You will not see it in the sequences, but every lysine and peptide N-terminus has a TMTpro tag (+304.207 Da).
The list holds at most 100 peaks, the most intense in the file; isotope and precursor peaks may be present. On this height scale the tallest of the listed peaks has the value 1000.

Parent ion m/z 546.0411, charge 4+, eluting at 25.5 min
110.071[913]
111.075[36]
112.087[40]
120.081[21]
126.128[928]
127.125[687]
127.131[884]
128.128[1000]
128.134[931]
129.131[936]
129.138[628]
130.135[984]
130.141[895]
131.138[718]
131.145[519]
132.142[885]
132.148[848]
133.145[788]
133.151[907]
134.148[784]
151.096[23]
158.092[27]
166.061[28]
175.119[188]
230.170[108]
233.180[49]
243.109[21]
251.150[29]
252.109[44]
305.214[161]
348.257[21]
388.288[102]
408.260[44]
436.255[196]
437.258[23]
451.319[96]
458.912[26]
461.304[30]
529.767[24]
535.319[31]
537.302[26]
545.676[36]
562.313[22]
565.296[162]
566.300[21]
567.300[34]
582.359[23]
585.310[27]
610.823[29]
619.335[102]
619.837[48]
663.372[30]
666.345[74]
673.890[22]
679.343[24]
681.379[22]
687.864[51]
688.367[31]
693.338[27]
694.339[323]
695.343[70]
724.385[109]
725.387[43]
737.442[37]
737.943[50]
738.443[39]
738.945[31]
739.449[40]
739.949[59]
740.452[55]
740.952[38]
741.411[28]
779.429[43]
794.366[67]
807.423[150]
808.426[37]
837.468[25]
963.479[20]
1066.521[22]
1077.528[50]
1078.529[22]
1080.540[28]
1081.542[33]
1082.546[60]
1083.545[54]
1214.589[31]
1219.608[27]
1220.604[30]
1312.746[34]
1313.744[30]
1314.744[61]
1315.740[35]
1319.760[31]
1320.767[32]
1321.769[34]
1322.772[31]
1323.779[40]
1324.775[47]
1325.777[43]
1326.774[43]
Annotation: 110.071: immonium H; 111.075: immonium H M+1; 112.087: immonium R-NH3; 126.128: reporter ion; 127.125: reporter ion; 127.131: reporter ion; 128.128: reporter ion; 128.134: reporter ion; 129.131: reporter ion; 129.138: reporter ion; 130.135: reporter ion; 130.141: reporter ion; 131.138: reporter ion; 131.145: reporter ion; 132.142: reporter ion; 132.148: reporter ion; 133.145: reporter ion; 133.151: reporter ion; 134.148: reporter ion; 158.092: y1-NH3; 175.119: y1; 243.109: int NQ; 251.150: int LH; 252.109: int HN; 305.214: tag ion; 408.260: a1; 436.255: b1; 437.258: b1 M+1; 458.912: y8(3+); 529.767: b6(2+); 537.302: a2; 562.313: y6(2+); 565.296: b2; 566.300: b2 M+1; 610.823: y7-NH3(2+); 619.335: y7(2+); 619.837: y7(2+) M+1; 666.345: a3; 687.864: y8(2+); 688.367: y8(2+) M+1; 694.339: b3; 695.343: b3 M+1; 779.429: a4; 807.423: b4; 808.426: b4 M+1
Sequence: MEELHNQEMQKR (99%)
Mods: only the fixed ones; Formula: C79[13C]14H155N23[15N]4O28S2; Calculated monoisotopic mass: 2180.1327 Da; Mass error: +1.2 ppm; Share of listed intensity explained: 88%; Cleavages seen: 7 of 11; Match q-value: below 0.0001; From protein: Splicing factor, proline- and glutamine-rich (SFPQ, P23246); Taxon: Homo sapiens; Precursor neutral mass: 2180.135 Da

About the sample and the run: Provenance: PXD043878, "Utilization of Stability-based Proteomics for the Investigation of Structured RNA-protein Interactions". The biological material was derived from Homo sapiens. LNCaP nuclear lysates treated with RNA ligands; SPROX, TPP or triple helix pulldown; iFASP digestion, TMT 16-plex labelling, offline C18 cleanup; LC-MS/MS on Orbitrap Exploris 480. Conditions of this sample: strain: LNCaP; material: nuclear lysate. Enzyme: trypsin. Tandem mass spectra were obtained on Orbitrap Exploris 480 by means of HCD fragmentation.